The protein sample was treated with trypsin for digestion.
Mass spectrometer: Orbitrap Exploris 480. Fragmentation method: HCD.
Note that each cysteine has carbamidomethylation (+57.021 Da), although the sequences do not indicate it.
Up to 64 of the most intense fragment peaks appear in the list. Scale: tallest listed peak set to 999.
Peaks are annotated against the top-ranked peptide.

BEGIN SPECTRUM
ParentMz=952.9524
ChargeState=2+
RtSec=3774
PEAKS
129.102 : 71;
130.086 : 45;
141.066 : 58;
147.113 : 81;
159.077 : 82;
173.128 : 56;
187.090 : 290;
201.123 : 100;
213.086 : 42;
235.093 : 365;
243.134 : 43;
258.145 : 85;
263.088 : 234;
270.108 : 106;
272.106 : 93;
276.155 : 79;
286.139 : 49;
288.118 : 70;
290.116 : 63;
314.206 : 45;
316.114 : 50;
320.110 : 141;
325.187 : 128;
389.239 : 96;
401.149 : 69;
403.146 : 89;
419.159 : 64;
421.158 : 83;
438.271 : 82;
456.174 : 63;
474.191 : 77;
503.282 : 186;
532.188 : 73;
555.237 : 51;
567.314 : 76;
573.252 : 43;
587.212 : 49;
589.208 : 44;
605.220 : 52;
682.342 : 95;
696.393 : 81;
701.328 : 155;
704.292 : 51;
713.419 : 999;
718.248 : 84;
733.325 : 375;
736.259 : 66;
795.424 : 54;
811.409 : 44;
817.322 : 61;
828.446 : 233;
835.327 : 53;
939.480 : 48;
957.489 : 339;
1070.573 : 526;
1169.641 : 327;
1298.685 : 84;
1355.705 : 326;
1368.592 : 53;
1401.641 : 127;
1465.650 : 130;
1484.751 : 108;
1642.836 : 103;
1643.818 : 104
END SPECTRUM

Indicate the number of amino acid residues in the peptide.
A total of 17 residues.

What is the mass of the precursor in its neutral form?
Take the m/z, subtract 1.00728, multiply what remains by 2, and you get 1903.890 Da.

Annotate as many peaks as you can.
{"147.113": "y1+", "276.155": "y2+", "389.239": "y3+", "503.282": "y4+", "713.419": "y6+", "828.446": "y7+", "957.489": "y8+", "1070.573": "y9+", "1169.641": "y10+", "1298.685": "y11+", "1355.705": "y12+", "1484.751": "y13+", "263.088": "b2+", "320.110": "b3+", "421.158": "b4+", "736.259": "b7+", "835.327": "b8+", "129.102": "y1-H2O+", "130.086": "y1-NH3+", "258.145": "y2-H2O+", "696.393": "y6-NH3+", "939.480": "y8-H2O+", "403.146": "b4-H2O+", "532.188": "b5-H2O+", "589.208": "b6-H2O+", "718.248": "b7-H2O+", "817.322": "b8-H2O+", "235.093": "a2+", "141.066": "int(GT-H2O)", "159.077": "int(GT)", "213.086": "int(DP)", "243.134": "int(IE)", "270.108": "int(GTE-H2O)", "272.106": "int(MGT-H2O)", "286.139": "int(GEV)", "288.118": "int(GTE)", "290.116": "int(MGT)", "316.114": "int(EGE)", "325.187": "int(PLN)", "419.159": "int(MGTE)", "438.271": "int(PLNL)", "567.314": "int(PLNLE)"}

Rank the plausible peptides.
MMGTEGEVIEDPLNLEK
Assignment confidence: firm